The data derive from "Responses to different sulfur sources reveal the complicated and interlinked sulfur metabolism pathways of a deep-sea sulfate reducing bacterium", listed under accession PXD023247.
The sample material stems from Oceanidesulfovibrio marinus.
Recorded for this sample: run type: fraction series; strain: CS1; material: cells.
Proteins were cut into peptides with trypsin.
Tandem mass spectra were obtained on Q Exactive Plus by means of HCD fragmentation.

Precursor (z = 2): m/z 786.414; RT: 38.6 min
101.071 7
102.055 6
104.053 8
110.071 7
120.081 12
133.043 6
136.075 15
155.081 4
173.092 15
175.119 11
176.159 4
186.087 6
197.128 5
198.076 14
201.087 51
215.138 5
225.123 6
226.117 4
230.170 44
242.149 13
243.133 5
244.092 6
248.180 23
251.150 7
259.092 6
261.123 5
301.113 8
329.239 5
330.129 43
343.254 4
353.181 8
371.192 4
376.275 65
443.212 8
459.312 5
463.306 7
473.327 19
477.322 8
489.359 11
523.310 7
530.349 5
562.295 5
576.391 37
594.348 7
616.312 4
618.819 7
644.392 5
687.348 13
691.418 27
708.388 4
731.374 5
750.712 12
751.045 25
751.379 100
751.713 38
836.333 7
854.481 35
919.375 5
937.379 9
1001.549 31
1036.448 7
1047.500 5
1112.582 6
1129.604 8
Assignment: AEELQFYDSLK(+229.16) (almost certain)
Elemental formula: C69[13C]4H111N14[15N]O23
Cleavages seen: 9 of 10
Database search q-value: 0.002
Taxon: Oceanidesulfovibrio marinus
Stretches of unproven order: A1-E2
Ion assignments: y1 376.275 | b2 201.087 | tag ion 230.170 | b3 330.129 | y3 576.391 | y5 854.481 | y6 1001.549 | y4 691.418 | Imm-Y 136.075 | a2 173.092 | internal LQ 242.149 | Imm-F 120.081 | y2 489.359 | y7 1129.604 | b4 443.212 | internal ELQ-H2O 353.181 | Imm-Q 101.071 | internal EL-H2O 225.123 | y7-NH3 1112.582 | internal EE 259.092 | Imm-E 102.055 | internal EL-CO 215.138 | internal EL 243.133 | internal ELQ 371.192